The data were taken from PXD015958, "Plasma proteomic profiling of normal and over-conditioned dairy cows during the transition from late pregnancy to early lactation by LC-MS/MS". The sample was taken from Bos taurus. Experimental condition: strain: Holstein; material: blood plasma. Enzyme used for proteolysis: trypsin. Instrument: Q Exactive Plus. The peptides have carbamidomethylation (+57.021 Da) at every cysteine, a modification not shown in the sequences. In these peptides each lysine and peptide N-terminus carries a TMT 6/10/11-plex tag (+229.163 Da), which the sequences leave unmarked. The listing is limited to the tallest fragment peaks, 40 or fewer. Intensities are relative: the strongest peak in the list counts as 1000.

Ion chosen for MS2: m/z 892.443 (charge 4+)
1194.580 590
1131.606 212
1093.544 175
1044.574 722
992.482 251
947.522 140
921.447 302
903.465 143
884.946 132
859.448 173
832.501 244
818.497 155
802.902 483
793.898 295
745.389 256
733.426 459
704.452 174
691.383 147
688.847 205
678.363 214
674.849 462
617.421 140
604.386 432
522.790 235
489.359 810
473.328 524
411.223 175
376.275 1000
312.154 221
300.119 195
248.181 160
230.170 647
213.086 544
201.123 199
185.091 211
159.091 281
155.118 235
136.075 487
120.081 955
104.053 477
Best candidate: YLGDQDATM(ox)SILDISMMTGFSPDVEDLK (very weak, 35%); or YLGDQDATMSILDISMM(ox)TGFSPDVEDLK (very weak, 25%); or YLGDQDATMSILDISM(ox)MTGFSPDVEDLK (very weak, 25%)
Too few site-determining ions to place the modification firmly.
From protein: Complement C3 (C3, Q2UVX4)
Residues: 1391-1418
Assigned peaks under the best match: y1 (376.275), y2 (489.359), y3 (604.386), y4 (733.426), y5 (832.501), y6 (947.522), y7 (1044.574), y7(2+) (522.790), y8 (1131.606), b4 (678.363), b6 (921.447), b7 (992.482), b8 (1093.544), SP internal (185.091), SI internal (201.123), PD internal (213.086), SPD internal (300.119), PDV internal (312.154), imm. M (104.053), imm. F (120.081), imm. Y (136.075), intact tag (230.170)